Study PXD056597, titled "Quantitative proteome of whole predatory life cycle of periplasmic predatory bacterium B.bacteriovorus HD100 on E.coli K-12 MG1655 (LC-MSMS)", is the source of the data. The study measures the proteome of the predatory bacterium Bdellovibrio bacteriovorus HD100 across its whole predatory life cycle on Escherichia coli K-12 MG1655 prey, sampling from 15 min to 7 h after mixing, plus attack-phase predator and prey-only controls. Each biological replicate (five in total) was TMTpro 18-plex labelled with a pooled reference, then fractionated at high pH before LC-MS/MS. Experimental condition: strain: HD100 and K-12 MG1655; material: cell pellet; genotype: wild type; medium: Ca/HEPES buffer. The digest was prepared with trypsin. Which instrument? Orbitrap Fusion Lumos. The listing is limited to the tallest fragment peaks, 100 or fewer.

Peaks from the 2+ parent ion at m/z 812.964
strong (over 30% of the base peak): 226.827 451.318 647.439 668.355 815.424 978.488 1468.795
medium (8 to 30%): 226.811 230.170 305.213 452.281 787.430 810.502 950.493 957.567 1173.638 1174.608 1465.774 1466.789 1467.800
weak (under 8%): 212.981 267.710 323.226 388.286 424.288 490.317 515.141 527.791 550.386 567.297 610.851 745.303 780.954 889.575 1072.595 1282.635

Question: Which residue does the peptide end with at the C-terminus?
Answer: Lysine, i.e. K.

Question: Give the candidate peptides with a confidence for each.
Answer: (tmtpro)-FTDFYPVK(tmtpro), 0.99

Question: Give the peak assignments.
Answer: whole tag 305.213, a1 424.288, y1 451.318, b1 452.281, y6-H2O++ 527.791, y2 550.386, y3 647.439, b3 668.355, a4 787.430, y4 810.502, b4 815.424, a5 950.493, y5 957.567, b5 978.488, y6 1072.595, y7 1173.638, b7 1174.608

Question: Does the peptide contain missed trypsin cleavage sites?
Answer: None.

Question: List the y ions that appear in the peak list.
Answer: y1, y2, y3, y4, y5, y6 and y7.